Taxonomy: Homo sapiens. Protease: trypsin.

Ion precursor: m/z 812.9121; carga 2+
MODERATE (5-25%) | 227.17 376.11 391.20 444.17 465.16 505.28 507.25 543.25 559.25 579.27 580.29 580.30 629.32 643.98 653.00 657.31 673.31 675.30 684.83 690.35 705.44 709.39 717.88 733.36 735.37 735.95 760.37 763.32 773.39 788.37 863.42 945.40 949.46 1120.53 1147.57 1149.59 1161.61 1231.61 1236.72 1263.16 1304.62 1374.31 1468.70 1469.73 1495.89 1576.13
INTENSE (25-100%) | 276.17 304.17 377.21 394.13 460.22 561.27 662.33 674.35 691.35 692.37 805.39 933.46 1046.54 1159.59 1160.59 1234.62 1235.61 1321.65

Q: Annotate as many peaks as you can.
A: 1321.65 is y11; 561.27 is b5-H2O; 933.46 is y7; 691.35 is y5; 276.17 is y2; 377.21 is y3; 1046.54 is y8; 692.37 is b6; 805.39 is y6; 674.35 is b6-H2O; 1234.62 is y10; 304.17 is b2; 460.22 is b4-H2O; 505.28 is y4; 788.37 is y6-NH3; 391.20 is b3; 579.27 is b5; 1147.57 is y9; 1468.70 is y12; 1120.53 is b9; 1304.62 is y11-NH3

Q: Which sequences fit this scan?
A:
  [+57.0215]-VFSSTLQNWQTTR: high

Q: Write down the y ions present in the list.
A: y2, y3, y4, y5, y6, y7, y8, y9, y10, y11 and y12.

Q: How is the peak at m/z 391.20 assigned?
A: Identity of m/z 391.20: b3 - the first 3 residues (VFS), charge 1+.